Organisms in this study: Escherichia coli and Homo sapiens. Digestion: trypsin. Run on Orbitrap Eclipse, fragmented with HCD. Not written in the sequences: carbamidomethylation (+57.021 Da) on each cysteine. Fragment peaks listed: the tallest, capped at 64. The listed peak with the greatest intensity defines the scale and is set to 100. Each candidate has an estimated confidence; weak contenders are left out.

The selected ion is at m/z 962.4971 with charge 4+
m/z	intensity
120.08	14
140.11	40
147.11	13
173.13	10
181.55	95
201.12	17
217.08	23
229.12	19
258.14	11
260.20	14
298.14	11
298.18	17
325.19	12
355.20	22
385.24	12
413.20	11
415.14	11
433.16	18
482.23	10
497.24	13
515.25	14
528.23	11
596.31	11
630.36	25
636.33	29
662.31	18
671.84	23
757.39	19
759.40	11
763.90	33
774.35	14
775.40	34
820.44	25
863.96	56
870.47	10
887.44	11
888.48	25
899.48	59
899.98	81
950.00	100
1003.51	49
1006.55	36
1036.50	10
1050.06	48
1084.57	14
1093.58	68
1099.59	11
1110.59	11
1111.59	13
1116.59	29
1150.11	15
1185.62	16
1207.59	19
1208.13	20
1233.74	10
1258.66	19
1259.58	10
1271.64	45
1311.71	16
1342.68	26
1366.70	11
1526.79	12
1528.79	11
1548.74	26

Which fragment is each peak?
147.11 = y(1), 260.20 = y(2), 630.36 = y(5), 759.40 = y(6), 1271.64 = y(11), 636.33 = y(11)^2, 1342.68 = y(12), 671.84 = y(12)^2, 1526.79 = y(13), 763.90 = y(13)^2, 820.44 = y(14)^2, 863.96 = y(15)^2, 899.48 = y(16)^2, 950.00 = y(17)^2, 1006.55 = y(18)^2, 1050.06 = y(19)^2, 1093.58 = y(20)^2, 1150.11 = y(21)^2, 1111.59 = y(30)^3, 258.14 = b(3), 515.25 = b(6), 662.31 = b(7), 775.40 = b(8), 888.48 = b(9), 1003.51 = b(10), 1116.59 = b(11), 1548.74 = b(15), 1084.57 = y(20)-H2O^2, 497.24 = b(6)-H2O, 757.39 = b(8)-H2O, 870.47 = b(9)-H2O, 1185.62 = b(12)-H2O, 173.13 = int(IS-CO), 201.12 = int(IS), 217.08 = int(SE), 229.12 = int(LD), 385.24 = int(SIK[Propionyl]), 433.16 = int(SETD), 120.08 = immonium F, 899.98 = y(16)^2 iso1

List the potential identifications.
LGSAADFLLDISETDLSSLTASIK[Propionyl]APSGRDEPCLLK (90%)

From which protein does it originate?
Filamin-B (FLNB, O75369, Homo sapiens), residues 1920 to 1955.

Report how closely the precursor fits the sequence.
Against the calculated m/z of 962.4975, the error is -0.4 ppm.

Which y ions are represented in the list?
y1, y2, y5, y6, y11, y12, y13, y14, y15, y16, y17, y18, y19, y20, y21 and y30.